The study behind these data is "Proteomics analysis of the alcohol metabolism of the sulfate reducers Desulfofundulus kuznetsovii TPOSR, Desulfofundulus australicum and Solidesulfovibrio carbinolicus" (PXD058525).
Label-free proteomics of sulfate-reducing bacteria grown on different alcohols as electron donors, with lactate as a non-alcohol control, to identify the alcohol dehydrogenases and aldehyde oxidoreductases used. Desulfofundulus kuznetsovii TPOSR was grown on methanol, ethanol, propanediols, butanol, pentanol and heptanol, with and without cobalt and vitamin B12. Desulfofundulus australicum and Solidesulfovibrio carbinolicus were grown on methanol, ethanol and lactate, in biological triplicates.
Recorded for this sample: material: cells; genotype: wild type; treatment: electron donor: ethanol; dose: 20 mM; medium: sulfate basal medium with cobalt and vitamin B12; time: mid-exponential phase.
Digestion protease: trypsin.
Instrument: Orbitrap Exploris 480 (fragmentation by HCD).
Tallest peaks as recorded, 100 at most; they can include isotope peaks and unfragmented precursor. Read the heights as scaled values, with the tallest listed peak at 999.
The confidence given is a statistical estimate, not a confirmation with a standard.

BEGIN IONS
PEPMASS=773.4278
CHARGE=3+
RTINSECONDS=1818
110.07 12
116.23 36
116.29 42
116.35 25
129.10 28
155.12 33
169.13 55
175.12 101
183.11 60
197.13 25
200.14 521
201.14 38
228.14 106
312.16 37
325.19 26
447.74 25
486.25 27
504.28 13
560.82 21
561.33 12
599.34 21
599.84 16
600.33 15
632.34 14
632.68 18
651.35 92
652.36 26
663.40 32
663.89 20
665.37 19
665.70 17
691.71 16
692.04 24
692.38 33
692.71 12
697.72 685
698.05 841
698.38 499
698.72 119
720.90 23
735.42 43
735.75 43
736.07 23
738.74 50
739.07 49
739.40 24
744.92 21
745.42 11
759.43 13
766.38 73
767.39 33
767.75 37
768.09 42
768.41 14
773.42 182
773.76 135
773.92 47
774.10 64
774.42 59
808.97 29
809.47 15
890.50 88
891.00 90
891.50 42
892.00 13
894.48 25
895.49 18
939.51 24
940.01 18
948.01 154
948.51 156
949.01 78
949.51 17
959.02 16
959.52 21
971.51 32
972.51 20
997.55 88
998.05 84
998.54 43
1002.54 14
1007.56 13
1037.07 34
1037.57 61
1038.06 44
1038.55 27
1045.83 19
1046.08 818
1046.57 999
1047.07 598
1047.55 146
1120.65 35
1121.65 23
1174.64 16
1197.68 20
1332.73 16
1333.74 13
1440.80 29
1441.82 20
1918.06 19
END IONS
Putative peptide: NLPVDYKRPDILKDFITDR (very high, 99%)
Cleavages seen: 15 of 18
Observed mass: 2317.262 Da
Ion assignments:
- 1046.57: y17^2 13C
- 698.05: y17^3 13C
- 1046.08: y17^2
- 697.72: y17^3
- 1047.07: y17^2 13C2
- 200.14: a2
- 698.38: y17^3 13C2
- 948.51: y15^2 13C
- 948.01: y15^2
- 698.72: y17^3 13C3
- 228.14: b2
- 175.12: y1
- 651.35: y5
- 891.00: y14^2 13C
- 890.50: y14^2
- 997.55: y16^2
- 998.05: y16^2 13C
- 949.01: y15^2 13C2
- 766.38: y6
- 1037.57: y17-17^2
- 169.13: internal-PV-28
- 735.75: y18^3 13C
- 735.42: y18^3
- 998.54: y16^2 13C2
- 768.09: precursor-17^3 13C
- 891.50: y14^2 13C2
- 201.14: a2 13C
- 312.16: internal-PVD
- 767.75: precursor-17^3
- 1120.65: y9
- 1037.07: y17-18^2
- 767.39: y6 13C
- 808.97: y13^2
- 652.36: y5 13C
- 325.19: b3
- 894.48: y7
- 197.13: internal-PV
- 447.74: y7^2
- 939.51: y15-17^2
- 1121.65: y9 13C
- 744.92: y12^2
- 560.82: y9^2
- 665.37: y16^3
- 895.49: y7 13C
- 940.01: y15-17^2 13C
- 665.70: y16^3 13C
- 949.51: y15^2 13C3
- 1332.73: y11
- 892.00: y14^2 13C3
- 759.43: internal-PVDYKR
- 504.28: y4
- 1007.56: y8
- 1333.74: y11 13C
- 561.33: y9^2 13C
- 745.42: y12^2 13C